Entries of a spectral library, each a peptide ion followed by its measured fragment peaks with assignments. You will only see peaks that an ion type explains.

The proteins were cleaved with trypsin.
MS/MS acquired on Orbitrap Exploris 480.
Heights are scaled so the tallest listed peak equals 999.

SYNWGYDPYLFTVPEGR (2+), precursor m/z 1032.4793
{136.076, 64} (imm Y)
{159.092, 82} (imm W)
{175.119, 51} (y1)
{223.108, 208} (a2)
{232.140, 182} (y2)
{244.107, 37} (int. WG)
{251.103, 168} (b2)
{261.123, 46} (int. PY)
{273.136, 126} (int. NW-CO)
{301.129, 128} (int. NW)
{347.133, 32} (b3-H2O)
{358.151, 43} (int. NWG)
{365.144, 168} (b3)
{374.210, 30} (int. PYL)
{441.209, 46} (y4-NH3)
{458.235, 781} (y4)
{522.195, 79} (int. WGYD)
{557.303, 145} (y5)
{591.222, 81} (b5-NH3)
{658.352, 192} (y6)
{754.290, 34} (b6-NH3)
{805.416, 268} (y7)
{869.302, 34} (b7-NH3)
{918.505, 135} (y8)
{1178.620, 999} (y10)
{1293.648, 278} (y11)
{1456.698, 119} (y12)
{1513.736, 287} (y13)
{1699.785, 43} (y14)
Conf.: 99%

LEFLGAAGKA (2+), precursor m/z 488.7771
{120.081, 379} (imm F)
{186.123, 370} (int. GK)
{215.139, 999} (a2)
{218.151, 98} (y2)
{233.165, 218} (int. FL-CO)
{243.134, 978} (b2)
{257.159, 144} (y3-H2O)
{261.159, 163} (int. FL)
{275.171, 292} (y3)
{346.209, 196} (y4)
{474.264, 535} (y6)
{587.352, 235} (y7)
{734.413, 393} (y8)
{863.462, 128} (y9)
Conf.: 99%